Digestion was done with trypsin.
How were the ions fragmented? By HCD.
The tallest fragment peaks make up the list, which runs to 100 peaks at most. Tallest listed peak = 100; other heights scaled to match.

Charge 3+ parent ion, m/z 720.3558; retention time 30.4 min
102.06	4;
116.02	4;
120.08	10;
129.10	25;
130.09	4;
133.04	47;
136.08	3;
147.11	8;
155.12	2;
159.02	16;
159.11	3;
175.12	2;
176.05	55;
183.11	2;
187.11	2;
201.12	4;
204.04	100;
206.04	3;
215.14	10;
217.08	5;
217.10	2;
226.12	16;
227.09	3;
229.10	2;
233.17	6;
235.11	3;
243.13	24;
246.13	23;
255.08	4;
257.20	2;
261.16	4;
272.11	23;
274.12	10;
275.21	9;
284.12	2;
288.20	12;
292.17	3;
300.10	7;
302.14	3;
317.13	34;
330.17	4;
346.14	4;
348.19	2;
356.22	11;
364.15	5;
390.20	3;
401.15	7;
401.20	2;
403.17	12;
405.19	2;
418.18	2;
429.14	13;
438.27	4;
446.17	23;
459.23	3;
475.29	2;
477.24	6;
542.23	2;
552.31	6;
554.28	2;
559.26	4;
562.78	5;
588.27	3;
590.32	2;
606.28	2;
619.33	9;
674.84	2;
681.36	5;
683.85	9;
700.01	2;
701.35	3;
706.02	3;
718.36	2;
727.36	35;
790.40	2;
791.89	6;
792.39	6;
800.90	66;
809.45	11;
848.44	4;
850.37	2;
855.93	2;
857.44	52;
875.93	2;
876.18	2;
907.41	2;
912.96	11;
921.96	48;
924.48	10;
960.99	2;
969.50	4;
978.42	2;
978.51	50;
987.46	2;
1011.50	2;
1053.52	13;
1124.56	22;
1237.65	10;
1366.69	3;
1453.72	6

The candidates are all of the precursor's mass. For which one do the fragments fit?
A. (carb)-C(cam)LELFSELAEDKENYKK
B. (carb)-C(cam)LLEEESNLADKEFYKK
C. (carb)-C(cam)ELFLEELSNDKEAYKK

Answer: A ((carb)-C(cam)LELFSELAEDKENYKK).

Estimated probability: 99%
Peaks accounted for:
- b1, 204.04
- y13^2, 800.90
- a1, 176.05
- y14^2, 857.44
- y16^2, 978.51
- y15^2, 921.96
- imm. C(cam), 133.04
- y12^2, 727.36
- b2, 317.13
- y1-H2O, 129.10
- LE internal, 243.13
- b3, 446.17
- y9, 1124.56
- y8, 1053.52
- y15-H2O^2, 912.96
- y6, 809.45
- LEL internal, 356.22
- y7, 924.48
- y10, 1237.65
- LE-CO internal, 215.14
- imm. F, 120.08
- y2, 275.21
- y10^2, 619.33
- y11^2, 683.85
- y1, 147.11
- y13-NH3^2, 792.39
- y4, 552.31
- LF-CO internal, 233.17
- ELFS internal, 477.24
- y13-H2O^2, 791.89
- y12, 1453.72
- y9^2, 562.78
- y5, 681.36
- FSE internal, 364.15
- SE internal, 217.08
- FSE-H2O internal, 346.14
- SEL internal, 330.17
- y16-H2O^2, 969.50
- y3, 438.27
- y14-H2O^2, 848.44
- imm. E, 102.06
- y1-NH3, 130.09
- b4, 559.26
- LF internal, 261.16
- imm. Y, 136.08
- YK internal, 292.17
- ELF internal, 390.20
- y11, 1366.69
- FS internal, 235.11
- y12-H2O^2, 718.36
- y11-H2O^2, 674.84
- a3, 418.18
- LFS internal, 348.19
- SELA internal, 401.20
- y2-H2O, 257.20
- FS-H2O internal, 217.10